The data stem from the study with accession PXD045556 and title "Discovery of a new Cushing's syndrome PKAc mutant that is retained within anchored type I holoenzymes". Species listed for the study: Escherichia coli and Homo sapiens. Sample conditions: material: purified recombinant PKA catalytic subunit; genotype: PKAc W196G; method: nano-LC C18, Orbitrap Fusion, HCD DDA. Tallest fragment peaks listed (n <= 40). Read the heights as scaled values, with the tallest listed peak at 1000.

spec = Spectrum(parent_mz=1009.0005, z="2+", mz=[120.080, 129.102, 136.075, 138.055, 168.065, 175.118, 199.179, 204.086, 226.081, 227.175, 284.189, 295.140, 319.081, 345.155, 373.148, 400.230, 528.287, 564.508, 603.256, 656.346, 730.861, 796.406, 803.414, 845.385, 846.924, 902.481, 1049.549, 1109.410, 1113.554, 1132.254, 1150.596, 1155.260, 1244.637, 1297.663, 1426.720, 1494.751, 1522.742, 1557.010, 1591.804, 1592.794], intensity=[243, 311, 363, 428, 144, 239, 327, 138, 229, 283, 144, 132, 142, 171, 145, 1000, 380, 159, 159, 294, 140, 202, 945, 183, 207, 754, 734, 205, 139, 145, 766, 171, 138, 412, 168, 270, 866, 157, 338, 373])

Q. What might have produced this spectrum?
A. LLTPS[Phospho]QFTFVFQQPQR
Probability correct: 0.99

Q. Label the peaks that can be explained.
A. Imm-F 120.080; y1 175.118; a2 199.179; b2 227.175; y3 400.230; y4 528.287; y5 656.346; y13-H3PO4++ 796.406; y6 803.414; y13++ 845.385; y14-H3PO4++ 846.924; y7 902.481; y8 1049.549; y9 1150.596; y10 1297.663; y12-H3PO4 1494.751; y13-H3PO4 1591.804; y13-H3PO4 isotope 1592.794

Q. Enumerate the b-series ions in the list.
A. b2.

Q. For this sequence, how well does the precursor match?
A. Theoretical m/z 1009.0008; mass error -0.3 ppm.

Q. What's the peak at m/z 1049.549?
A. The signal at m/z 1049.549 corresponds to y8, namely the last 8 residues (FVFQQPQR), charge 1+.